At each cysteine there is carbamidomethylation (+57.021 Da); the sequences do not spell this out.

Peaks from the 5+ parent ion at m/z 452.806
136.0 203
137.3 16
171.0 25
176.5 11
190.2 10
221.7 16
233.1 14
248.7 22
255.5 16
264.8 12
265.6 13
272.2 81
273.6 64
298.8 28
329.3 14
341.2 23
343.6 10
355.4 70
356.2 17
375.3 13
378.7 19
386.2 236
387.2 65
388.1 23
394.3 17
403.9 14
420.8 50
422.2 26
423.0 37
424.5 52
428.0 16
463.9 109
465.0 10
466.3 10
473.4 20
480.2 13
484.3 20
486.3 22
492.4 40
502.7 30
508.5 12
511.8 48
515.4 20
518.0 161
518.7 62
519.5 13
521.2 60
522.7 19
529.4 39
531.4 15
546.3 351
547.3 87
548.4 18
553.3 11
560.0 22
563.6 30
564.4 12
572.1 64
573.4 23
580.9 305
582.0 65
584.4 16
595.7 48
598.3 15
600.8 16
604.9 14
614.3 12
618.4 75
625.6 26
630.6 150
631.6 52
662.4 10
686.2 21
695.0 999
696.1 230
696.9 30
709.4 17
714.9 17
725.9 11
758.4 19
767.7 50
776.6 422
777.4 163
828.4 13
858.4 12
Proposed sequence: TKEEYGHSEVVEYYCNPR
Match probability: 99%
Chemical formula: C98H142N26O34S
Share of listed intensity explained: 59%
Taxon: Homo sapiens
Neutral mass: 2258.994 Da
Order taken from the database: T1-V10, P17-R18
Marked peaks:
mz,ion
272.2,y2+ +PR
386.2,y3+ +N
546.3,y4+ +C
580.9,b10++
630.6,b11++ +V
695.0,b12++ +E
463.9,b12+++
776.6,b13++ +Y
518.0,b13+++
341.2,b3-H2O+
136.0,Y immonium
387.2,y3+ M+1
547.3,y4+ M+1

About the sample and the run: The sample is from Homo sapiens. Conditions of this sample: material: blood plasma, immunodepleted of 14 abundant proteins. The peptides come from proteins digested with trypsin. Instrument and fragmentation method: LTQ Orbitrap Elite, CID. Low-resolution MS/MS; allow 0.5 m/z on fragment masses.